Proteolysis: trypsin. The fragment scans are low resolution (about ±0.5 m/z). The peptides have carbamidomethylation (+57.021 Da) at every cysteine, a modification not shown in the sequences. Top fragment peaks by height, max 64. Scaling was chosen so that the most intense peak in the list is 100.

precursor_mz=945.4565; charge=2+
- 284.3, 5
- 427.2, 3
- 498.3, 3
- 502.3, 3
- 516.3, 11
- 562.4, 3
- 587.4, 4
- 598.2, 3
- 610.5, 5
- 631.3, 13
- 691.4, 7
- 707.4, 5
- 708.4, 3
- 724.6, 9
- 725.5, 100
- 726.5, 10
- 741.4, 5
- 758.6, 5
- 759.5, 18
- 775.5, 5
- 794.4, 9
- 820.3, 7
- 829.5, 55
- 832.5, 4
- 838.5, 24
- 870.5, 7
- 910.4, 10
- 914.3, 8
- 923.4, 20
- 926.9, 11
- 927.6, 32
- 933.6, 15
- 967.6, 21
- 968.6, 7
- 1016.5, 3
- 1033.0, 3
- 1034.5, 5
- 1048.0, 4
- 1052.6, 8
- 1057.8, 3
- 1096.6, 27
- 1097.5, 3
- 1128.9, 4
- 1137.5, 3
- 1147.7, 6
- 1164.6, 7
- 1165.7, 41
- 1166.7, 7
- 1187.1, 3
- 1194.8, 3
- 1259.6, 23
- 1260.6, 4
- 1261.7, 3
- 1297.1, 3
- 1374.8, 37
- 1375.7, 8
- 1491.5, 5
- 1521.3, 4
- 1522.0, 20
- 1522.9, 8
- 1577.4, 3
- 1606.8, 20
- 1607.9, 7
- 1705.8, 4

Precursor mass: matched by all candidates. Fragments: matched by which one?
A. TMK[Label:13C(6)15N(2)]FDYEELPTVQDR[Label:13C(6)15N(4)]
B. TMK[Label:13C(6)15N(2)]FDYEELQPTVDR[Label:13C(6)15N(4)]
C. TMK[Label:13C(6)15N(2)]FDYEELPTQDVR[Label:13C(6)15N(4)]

It is C, TMK[Label:13C(6)15N(2)]FDYEELPTQDVR[Label:13C(6)15N(4)].

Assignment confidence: 0.99
Matched peaks: y2+ at 284.3; b4-H2O+ at 498.3; b4+ at 516.3; b5+ at 631.3; y6-H2O+ at 707.4; y6+ at 725.5; y6+ 13C at 726.5; b6+ at 794.4; y13++ at 829.5; y7+ at 838.5; b7+ at 923.4; y8+ at 967.6; y8+ 13C at 968.6; b8-H2O+ at 1034.5; b8+ at 1052.6; y9+ at 1096.6; y9+ 13C at 1097.5; a9+ at 1137.5; b9-H2O+ at 1147.7; b9+ at 1165.7; b9+ 13C at 1166.7; y10+ at 1259.6; y10+ 13C at 1260.6; y11+ at 1374.8; y11+ 13C at 1375.7; b13+ at 1606.8; b13+ 13C at 1607.9; b14+ at 1705.8